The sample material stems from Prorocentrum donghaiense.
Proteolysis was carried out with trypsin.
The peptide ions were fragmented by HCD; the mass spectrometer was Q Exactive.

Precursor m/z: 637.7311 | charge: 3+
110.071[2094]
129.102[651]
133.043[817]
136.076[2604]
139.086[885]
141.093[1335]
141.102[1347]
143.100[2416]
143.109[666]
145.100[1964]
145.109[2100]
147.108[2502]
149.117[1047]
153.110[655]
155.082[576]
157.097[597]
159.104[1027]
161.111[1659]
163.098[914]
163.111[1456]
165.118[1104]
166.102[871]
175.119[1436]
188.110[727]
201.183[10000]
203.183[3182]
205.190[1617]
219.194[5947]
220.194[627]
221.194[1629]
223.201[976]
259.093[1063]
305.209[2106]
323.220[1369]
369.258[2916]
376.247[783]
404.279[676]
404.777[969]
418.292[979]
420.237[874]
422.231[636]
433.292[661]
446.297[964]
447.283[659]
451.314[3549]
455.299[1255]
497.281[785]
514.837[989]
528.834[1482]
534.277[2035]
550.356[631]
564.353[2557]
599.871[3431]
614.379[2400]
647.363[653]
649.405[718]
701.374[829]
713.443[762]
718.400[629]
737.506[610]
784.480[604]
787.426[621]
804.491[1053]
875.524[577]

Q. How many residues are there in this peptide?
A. Length: 9 residues.

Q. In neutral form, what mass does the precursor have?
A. Mass (neutral) 1910.171 Da, computed as (m/z − 1.00728) × 3.

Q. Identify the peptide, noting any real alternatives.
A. (itraq8)-K(itraq8)ATFAAVYK(itraq8) (near certain)

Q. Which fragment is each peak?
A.
ion	m/z
immonium Y	136.076
whole tag	305.209
b1++	369.258
b2++	404.777
b3-H2O++	446.297
y1	451.314
b3++	455.299
b4++	528.834
b5++	564.353
b6++	599.871
y2	614.379
b7++	649.405
y3	713.443
b1	737.506
y4	784.480

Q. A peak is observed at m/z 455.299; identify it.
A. The ion observed at m/z 455.299 is b3++. It represents the first 3 residues (KAT), charge 2+.